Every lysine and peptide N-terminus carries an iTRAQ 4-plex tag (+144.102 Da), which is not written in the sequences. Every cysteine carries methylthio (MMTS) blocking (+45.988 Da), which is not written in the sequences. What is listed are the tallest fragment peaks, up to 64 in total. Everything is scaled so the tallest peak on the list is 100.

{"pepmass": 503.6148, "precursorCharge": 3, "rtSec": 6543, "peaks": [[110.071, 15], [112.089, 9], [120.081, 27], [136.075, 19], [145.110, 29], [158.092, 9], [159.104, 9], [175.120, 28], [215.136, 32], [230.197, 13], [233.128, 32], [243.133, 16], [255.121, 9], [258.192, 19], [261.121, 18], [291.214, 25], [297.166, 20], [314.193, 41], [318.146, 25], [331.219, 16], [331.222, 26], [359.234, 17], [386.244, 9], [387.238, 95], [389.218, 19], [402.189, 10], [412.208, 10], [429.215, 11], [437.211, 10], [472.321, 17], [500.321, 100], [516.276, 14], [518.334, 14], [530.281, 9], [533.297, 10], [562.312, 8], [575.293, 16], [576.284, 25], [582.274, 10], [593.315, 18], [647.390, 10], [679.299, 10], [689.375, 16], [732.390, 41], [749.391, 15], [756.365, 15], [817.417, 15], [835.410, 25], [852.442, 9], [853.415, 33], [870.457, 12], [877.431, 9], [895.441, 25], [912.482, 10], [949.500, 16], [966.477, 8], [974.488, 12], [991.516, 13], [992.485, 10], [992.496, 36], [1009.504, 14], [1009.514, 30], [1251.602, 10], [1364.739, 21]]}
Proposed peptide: LEIPYGVFDRR
Match confidence: almost certain, 99%
Monoisotopic mass: 1507.8269 Da | Matched intensity: 56% | Bonds covered: 8 of 10 | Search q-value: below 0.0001 | Protein's organism: Acidithiobacillus ferrooxidans | Residues the ladder does not order: G6-V7, F8-D9
Fragment annotation:
120.081: imm F
136.075: imm Y
145.110: intact tag
158.092: y1-17
175.120: y1
230.197: a1
243.133: int EI
258.192: b1
297.166: y4^2+
314.193: y2-17
318.146: int PYG
331.219: y2
359.234: a2
387.238: b2
429.215: y3-17
472.321: a3
500.321: b3
576.284: y4-17
593.315: y4
732.390: y6-17
749.391: y6
895.441: y7-17
912.482: y7
991.516: y8-18
992.496: y8-17
1009.514: y8

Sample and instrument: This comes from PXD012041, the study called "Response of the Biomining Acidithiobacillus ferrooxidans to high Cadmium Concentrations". The sample was prepared from Acidithiobacillus ferrooxidans ATCC 53993. Sample conditions: strain: ATCC 53993; material: cells; itraq mix: control (114), adapted to 100 mM CdSO4 (115), 60 min shock in 75 mM CdSO4 (116). Digestion enzyme: trypsin. Instrument = TripleTOF 5600.